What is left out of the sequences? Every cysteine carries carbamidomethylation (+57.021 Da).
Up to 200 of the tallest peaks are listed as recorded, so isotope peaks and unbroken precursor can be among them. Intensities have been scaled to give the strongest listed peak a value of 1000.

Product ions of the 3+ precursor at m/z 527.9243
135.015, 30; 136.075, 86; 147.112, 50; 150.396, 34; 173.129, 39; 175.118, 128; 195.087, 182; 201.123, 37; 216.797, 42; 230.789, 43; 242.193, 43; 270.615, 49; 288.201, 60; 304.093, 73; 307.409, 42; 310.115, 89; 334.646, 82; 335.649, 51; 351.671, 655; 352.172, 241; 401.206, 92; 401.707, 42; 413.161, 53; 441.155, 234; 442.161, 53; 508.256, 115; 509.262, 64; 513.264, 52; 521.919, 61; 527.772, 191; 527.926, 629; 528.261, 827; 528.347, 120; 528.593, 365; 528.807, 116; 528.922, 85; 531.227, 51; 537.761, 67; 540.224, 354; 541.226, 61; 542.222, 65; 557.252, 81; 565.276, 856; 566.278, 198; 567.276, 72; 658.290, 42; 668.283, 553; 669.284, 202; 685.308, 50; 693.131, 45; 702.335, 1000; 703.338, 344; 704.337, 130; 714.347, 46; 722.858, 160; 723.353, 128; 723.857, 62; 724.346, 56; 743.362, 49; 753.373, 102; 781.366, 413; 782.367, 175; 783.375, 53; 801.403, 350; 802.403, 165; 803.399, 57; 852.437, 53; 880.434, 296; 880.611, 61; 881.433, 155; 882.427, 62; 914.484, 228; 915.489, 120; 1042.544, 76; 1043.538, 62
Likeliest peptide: HGDMVQLVHGMTTR, probability 99%
PTMs: none | Molecular formula: C65H108N22O20S2 | Error: -2.6 ppm | Explained intensity: 84% | Protein's organism: Homo sapiens | Neutral mass: 1580.751 Da | Stretches of unproven order: M11-T13
Peak labels:
y1: 175.118
b2: 195.087
b5^2: 270.615
b3: 310.115
b6^2: 334.646
y6^2: 351.671
y6^2+i: 352.172
y7^2: 401.206
y7^2+i: 401.707
a4: 413.161
b4: 441.155
b4+i: 442.161
y4: 508.256
y4+i: 509.262
y9-17^2: 513.264
parent-18^3: 521.919
parent^3: 527.926
parent^3+i: 528.261
parent^3+2i: 528.593
b10^2: 537.761
b5: 540.224
b5+i: 541.226
y5: 565.276
y5+i: 566.278
y5+2i: 567.276
b6: 668.283
b6+i: 669.284
y6-17: 685.308
y6: 702.335
y6+i: 703.338
y6+2i: 704.337
y13-17^2: 714.347
y13^2: 722.858
a7: 753.373
b7: 781.366
b7+i: 782.367
b7+2i: 783.375
y7: 801.403
y7+i: 802.403
a8: 852.437
b8: 880.434
b8+i: 881.433
y8: 914.484
y8+i: 915.489
y9: 1042.544

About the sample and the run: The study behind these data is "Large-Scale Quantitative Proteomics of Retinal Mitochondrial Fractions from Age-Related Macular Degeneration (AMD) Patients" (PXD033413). Species sampled: Homo sapiens. Sample details: material: retinal pigment epithelium, organelle-enriched fraction; clinical group: early AMD (Minnesota Grading System stage 2). Cleavage enzyme: trypsin. MS/MS acquired on Orbitrap Fusion Lumos.